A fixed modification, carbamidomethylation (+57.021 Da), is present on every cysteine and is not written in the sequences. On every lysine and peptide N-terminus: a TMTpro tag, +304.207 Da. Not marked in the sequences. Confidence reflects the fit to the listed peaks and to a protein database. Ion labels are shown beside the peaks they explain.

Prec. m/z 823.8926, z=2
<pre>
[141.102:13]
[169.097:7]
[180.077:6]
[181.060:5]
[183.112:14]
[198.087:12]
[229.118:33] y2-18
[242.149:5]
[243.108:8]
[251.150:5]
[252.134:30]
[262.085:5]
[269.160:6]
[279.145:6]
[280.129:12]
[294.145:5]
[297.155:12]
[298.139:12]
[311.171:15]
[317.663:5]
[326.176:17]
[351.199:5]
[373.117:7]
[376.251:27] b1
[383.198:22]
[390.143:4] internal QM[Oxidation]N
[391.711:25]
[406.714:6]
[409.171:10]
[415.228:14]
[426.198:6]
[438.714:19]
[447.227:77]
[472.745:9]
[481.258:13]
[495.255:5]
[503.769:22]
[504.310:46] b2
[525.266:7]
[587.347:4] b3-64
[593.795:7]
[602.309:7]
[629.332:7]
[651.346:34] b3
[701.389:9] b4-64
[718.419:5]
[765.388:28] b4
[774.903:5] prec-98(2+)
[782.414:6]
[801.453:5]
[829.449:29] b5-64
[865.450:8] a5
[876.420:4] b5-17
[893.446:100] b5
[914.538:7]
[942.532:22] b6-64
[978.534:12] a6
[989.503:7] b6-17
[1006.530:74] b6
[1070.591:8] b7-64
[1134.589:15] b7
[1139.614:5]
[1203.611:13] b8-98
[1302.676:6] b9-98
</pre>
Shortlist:
1. AQM[Oxidation]NQIQS[Phospho]VEV, 99%
Mods: oxidation on M3 and phosphorylation on S8
Formula: C59[13C]7H113N16[15N]2O26PS
Calculated mass: 1645.7707 Da
Precursor error: -0.0 ppm
Share of listed intensity explained: 50%
Protein: Isoform 2 of Ephrin type-B receptor 2 (EPHB2, P29323-2)
Protein positions: 976-986
Protein's organism: Homo sapiens

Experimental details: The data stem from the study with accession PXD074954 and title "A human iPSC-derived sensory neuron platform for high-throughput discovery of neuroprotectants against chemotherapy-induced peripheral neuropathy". Derived from Homo sapiens. The study builds a human iPSC-derived sensory neuron model of paclitaxel-induced axon degeneration and screens kinase inhibitors for neuroprotection, identifying STE20 kinases (MAP4K4, MINK1, TNIK) as targets. This dataset holds the 24 high-pH reversed-phase fractions of one TMTpro 18plex phosphoproteome multiplex, in which the compared conditions are mixed within each run. Sample conditions: run type: fraction series; extract: Fe-NTA phosphopeptide enrichment; fraction: 21. Protease used: trypsin. Fragmentation by HCD; spectra measured on Orbitrap Ascend.